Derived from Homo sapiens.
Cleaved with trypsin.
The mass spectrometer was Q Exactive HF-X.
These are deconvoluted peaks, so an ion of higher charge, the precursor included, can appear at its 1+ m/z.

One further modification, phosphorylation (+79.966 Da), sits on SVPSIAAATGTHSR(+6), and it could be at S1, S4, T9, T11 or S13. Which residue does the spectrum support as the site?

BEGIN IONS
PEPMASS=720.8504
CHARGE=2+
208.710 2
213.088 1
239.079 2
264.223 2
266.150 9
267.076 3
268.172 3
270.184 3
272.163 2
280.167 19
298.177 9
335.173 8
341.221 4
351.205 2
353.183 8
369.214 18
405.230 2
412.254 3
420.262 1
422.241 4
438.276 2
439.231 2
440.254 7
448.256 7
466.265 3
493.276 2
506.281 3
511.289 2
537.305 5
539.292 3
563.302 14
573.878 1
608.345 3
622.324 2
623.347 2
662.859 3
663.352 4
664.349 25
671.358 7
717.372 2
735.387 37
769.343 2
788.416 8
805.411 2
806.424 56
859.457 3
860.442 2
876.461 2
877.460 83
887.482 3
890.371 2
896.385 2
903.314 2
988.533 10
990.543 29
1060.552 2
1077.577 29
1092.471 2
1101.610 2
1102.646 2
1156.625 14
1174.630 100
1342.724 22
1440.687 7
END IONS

The peptide is S(ph)VPSIAAATGTHSR(+6); the site is S1. Modification at S1 explains y11^2 at 539.292, y11 at 1077.577 and y12 at 1174.630; modification at S4 does not. Looking at y8 at 806.424, y9 at 877.460 and y12 at 1174.630, the match is with S1, not with T9. Putting the modification on S1 matches y8 at 806.424, y9 at 877.460 and y12 at 1174.630; putting it on T11 does not.

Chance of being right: 99%
Assignments:
239.079,a2
266.150,b3-H3PO4
267.076,b2
268.172,y2
272.163,int. SIA
280.167,int. PSI-H2O
298.177,int. PSI
353.183,b4-H3PO4
369.214,int. PSIA
405.230,y3
439.231,y9^2
440.254,int. PSIAA
466.265,b5-H3PO4
506.281,y4
511.289,int. PSIAAA
537.305,b6-H3PO4
539.292,y11^2
563.302,y5
608.345,b7-H3PO4
664.349,y6
717.372,y7-H2O
735.387,y7
788.416,y8-H2O
806.424,y8
859.457,y9-H2O
860.442,y9-NH3
877.460,y9
990.543,y10
1060.552,y11-NH3
1077.577,y11
1156.625,y12-H2O
1174.630,y12